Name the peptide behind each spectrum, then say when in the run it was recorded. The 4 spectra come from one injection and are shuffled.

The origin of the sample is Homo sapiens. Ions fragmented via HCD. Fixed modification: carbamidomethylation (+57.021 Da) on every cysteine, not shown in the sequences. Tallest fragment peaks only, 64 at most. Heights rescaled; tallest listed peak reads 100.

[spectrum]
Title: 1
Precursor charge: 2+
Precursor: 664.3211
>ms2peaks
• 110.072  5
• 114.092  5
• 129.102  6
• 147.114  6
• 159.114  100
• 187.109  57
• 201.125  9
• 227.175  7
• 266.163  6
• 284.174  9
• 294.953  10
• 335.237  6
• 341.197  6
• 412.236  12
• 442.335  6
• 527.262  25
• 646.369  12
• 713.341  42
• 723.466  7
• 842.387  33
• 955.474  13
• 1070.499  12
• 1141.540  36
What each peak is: 110.072 -> H immonium, 129.102 -> y1-H2O, 147.114 -> y1, 159.114 -> a2, 187.109 -> b2, 266.163 -> y2-H2O, 284.174 -> y2, 341.197 -> y3, 412.236 -> y4, 527.262 -> y5, 713.341 -> y6, 842.387 -> y7, 955.474 -> y8, 1070.499 -> y9, 1141.540 -> y10
Assignment: SVADLEWDAGHK
Conf.: very strong
tR = 37.1 min

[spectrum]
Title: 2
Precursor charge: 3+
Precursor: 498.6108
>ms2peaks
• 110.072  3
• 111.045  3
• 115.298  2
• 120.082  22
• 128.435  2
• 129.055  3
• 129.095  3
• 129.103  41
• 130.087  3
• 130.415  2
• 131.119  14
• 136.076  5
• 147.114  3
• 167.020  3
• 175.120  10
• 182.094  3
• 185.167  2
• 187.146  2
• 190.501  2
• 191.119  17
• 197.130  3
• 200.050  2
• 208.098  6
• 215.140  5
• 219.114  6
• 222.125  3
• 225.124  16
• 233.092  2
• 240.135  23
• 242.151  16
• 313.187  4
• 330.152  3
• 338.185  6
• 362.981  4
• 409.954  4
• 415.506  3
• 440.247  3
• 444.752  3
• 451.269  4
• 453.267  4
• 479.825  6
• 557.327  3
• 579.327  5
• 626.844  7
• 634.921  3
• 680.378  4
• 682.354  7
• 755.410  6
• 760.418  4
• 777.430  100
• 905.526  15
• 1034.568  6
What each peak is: 120.082 -> F immonium, 136.076 -> Y immonium, 175.120 -> y1, 191.119 -> int. AF-CO, 219.114 -> int. AF, 225.124 -> b2-NH3, 242.151 -> b2, 313.187 -> b3, 338.185 -> y2, 444.752 -> y7-NH3^2, 451.269 -> y3, 453.267 -> y7^2, 579.327 -> y4, 626.844 -> y10^2, 680.378 -> y5, 682.354 -> y11-NH3^2, 777.430 -> y6, 905.526 -> y7, 1034.568 -> y8
Assignment: LQAFEKPTQIYR
Conf.: very strong
tR = 37.3 min

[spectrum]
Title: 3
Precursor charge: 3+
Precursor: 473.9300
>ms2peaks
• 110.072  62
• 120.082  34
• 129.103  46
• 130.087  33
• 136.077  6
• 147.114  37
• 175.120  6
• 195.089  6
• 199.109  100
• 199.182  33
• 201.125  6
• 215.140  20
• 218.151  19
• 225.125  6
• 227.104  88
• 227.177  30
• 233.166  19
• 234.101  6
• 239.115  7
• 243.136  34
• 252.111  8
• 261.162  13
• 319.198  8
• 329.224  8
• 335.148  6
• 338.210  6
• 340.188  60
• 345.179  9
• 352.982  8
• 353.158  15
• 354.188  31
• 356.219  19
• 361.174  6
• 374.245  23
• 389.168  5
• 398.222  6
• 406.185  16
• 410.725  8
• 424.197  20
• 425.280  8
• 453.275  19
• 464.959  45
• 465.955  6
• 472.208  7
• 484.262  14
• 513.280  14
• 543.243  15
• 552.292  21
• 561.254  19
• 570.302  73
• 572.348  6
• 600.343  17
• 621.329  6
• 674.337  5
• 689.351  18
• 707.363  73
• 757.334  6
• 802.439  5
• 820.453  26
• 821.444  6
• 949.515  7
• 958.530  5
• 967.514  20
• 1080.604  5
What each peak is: 110.072 -> H immonium, 120.082 -> F immonium, 129.103 -> y1-H2O, 130.087 -> y1-NH3, 147.114 -> y1, 195.089 -> int. HG, 199.109 -> a2, 199.182 -> int. LL-CO, 201.125 -> y2-NH3, 215.140 -> int. EL-CO, 218.151 -> y2, 225.125 -> int. EL-H2O, 227.104 -> b2, 227.177 -> int. LL, 233.166 -> int. LF-CO, 239.115 -> int. HT, 243.136 -> int. EL, 252.111 -> int. HGG, 261.162 -> int. LF, 319.198 -> y3, 338.210 -> int. ELL-H2O, 340.188 -> b3, 345.179 -> y7-H2O^2, 353.158 -> int. GGHT, 354.188 -> y7^2, 356.219 -> int. ELL, 374.245 -> int. LLF, 389.168 -> int. HGGH, 398.222 -> int. FIH, 410.725 -> y8^2, 425.280 -> a4, 453.275 -> b4, 484.262 -> y9^2, 513.280 -> y5, 552.292 -> y6-H2O, 570.302 -> y6, 572.348 -> a5, 600.343 -> b5, 689.351 -> y7-H2O, 707.363 -> y7, 802.439 -> y8-H2O, 820.453 -> y8, 949.515 -> y9-H2O, 967.514 -> y9, 1080.604 -> y10
Assignment: PELLFIHGGHTAK
Conf.: very strong
tR = 41.4 min

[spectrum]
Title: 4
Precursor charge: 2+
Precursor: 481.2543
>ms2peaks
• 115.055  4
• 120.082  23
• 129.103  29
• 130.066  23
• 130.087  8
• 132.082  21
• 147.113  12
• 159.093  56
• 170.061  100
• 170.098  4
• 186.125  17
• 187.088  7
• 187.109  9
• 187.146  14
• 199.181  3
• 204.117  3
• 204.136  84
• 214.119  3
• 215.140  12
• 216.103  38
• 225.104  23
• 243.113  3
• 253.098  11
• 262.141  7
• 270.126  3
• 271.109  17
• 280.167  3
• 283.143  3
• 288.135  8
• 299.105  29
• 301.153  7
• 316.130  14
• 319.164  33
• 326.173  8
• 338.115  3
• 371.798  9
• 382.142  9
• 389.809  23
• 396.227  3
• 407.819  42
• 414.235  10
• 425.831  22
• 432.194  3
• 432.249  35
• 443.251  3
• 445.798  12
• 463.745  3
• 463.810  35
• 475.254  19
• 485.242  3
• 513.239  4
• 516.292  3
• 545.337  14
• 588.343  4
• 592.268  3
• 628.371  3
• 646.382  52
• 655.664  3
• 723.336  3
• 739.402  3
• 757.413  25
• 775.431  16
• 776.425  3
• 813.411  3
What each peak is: 129.103 -> y1-H2O, 130.087 -> y1-NH3, 147.113 -> y1, 159.093 -> W immonium, 186.125 -> y2-H2O, 187.109 -> y2-NH3, 204.136 -> y2, 288.135 -> a2, 301.153 -> y3-H2O, 316.130 -> b2, 319.164 -> y3, 414.235 -> y4-H2O, 432.249 -> y4, 443.251 -> int. TILD, 545.337 -> y5, 628.371 -> y6-H2O, 646.382 -> y6, 757.413 -> y7-H2O, 775.431 -> y7
Assignment: WETILDGK
Conf.: very strong
tR = 48.7 min